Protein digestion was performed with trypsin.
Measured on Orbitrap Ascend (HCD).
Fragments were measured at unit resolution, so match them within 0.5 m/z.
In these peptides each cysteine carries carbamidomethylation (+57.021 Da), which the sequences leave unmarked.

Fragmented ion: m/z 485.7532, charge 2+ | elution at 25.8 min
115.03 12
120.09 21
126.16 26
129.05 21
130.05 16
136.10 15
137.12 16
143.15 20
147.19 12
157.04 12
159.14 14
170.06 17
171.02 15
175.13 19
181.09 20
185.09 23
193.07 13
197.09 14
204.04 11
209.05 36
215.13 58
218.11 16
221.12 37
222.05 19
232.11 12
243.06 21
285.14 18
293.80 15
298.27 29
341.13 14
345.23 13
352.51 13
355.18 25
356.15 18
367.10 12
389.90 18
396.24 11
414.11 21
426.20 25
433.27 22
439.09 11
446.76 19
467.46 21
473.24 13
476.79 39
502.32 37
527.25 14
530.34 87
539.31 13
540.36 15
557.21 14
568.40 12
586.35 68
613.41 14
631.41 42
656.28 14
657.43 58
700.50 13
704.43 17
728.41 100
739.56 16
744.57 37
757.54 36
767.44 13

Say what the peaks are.
mz,ion
185.09,y1 +R[+10.0083]
298.27,y2 +L
426.20,y3 +Q
586.35,y4 +C
293.80,y4^2
657.43,y5 +A
728.41,y6 +A
243.06,b2 +EL
527.25,b5-18
656.28,b6-17
215.13,a2
476.79,precursor-18^2

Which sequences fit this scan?
ELAACQLR[+10.0083]
Certainty: 99%

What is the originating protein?
Kinesin-1 heavy chain (KIF5B, P33176), residues 628 to 635.

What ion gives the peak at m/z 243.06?
m/z 243.06 corresponds to b2, i.e. the first 2 residues (EL), charge 1+.

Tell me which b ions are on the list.
b2.